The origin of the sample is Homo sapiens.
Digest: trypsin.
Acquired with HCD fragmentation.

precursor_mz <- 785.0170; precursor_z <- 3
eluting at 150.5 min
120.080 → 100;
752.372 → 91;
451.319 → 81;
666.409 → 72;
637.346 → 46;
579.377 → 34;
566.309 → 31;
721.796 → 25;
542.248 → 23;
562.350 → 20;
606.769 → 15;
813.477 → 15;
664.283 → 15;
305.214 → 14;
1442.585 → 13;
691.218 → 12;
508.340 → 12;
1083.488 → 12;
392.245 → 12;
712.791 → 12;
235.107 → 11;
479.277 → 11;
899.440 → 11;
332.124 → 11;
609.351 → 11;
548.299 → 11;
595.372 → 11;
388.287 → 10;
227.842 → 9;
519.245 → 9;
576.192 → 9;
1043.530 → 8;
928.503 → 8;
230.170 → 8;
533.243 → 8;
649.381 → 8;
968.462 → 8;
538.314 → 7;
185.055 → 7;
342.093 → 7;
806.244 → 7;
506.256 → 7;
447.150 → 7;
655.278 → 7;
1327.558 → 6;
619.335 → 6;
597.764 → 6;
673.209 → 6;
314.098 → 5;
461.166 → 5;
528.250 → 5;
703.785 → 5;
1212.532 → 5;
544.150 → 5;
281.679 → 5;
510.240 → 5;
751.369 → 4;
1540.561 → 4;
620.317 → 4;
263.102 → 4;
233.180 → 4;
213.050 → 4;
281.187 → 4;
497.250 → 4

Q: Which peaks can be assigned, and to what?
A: 451.319 = y1 +K(tmtpro), 579.377 = y2 +Q, 666.409 = y3 +S, 813.477 = y4 +F, 928.503 = y5 +D, 1043.530 = y6 +D, 392.245 = b1 +(tmtpro)-S, 479.277 = b2 +S, 566.309 = b3 +S, 637.346 = b4 +A, 752.372 = b5 +D, 899.440 = b6 +F, 1540.561 = b11, 562.350 = y2-NH3, 281.679 = y2-NH3^2, 649.381 = y3-NH3, 548.299 = b3-H2O, 619.335 = b4-H2O, 968.462 = b7-H3PO4, 1083.488 = b8-H3PO4, 1212.532 = b9-H3PO4, 1327.558 = b10-H3PO4, 1442.585 = b11-H3PO4, 538.314 = a3, 609.351 = a4, 235.107 = internal FS, 263.102 = internal DF, 120.080 = imm(F), 305.214 = whole tag

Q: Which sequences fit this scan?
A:
- (tmtpro)-SSSADFS(ph)DEDDFSQK(tmtpro) - 0.99

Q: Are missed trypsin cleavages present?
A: Zero missed sites.

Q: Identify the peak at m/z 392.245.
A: The peak at m/z 392.245 comes from b1, that is, the first residue (S), charge 1+.

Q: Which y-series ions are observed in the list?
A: y1, y2, y3, y4, y5 and y6.

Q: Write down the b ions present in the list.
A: b1, b2, b3, b4, b5, b6 and b11.